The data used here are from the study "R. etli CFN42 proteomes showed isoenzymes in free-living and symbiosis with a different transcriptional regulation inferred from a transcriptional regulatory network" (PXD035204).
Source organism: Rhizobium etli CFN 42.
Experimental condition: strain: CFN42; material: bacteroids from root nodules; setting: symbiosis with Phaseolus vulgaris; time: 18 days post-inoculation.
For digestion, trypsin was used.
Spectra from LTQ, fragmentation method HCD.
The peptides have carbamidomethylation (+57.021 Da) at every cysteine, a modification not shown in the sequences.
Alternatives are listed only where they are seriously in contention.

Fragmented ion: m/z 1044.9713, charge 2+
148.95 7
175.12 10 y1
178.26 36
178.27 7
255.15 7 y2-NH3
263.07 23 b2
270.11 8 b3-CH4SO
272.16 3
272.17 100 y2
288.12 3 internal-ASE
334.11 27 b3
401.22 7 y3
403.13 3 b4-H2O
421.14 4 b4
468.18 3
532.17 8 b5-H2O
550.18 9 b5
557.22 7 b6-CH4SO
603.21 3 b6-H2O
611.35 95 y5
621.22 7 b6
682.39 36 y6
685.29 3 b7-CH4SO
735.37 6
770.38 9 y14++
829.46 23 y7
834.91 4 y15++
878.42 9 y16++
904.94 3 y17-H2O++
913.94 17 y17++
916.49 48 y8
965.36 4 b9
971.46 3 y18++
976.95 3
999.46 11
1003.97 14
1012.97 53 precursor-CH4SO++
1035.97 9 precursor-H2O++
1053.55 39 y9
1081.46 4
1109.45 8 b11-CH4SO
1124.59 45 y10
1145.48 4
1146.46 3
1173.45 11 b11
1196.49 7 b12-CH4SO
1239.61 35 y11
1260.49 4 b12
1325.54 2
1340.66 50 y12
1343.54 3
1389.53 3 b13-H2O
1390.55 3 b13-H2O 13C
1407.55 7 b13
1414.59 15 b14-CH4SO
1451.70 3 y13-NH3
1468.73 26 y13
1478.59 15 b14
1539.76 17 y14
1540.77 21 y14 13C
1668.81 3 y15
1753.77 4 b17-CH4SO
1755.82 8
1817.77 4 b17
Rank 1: M[+15.9949]DASEAQTDAHSFAPLEPR - 99%
Modified residues: oxidation on M1 | Chemical formula: C87H133N25O33S | Calculated mass: 2087.9218 Da | Bond coverage: 17 of 18 | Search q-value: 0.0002 | Species: Rhizobium etli | Precursor neutral mass: 2087.928 Da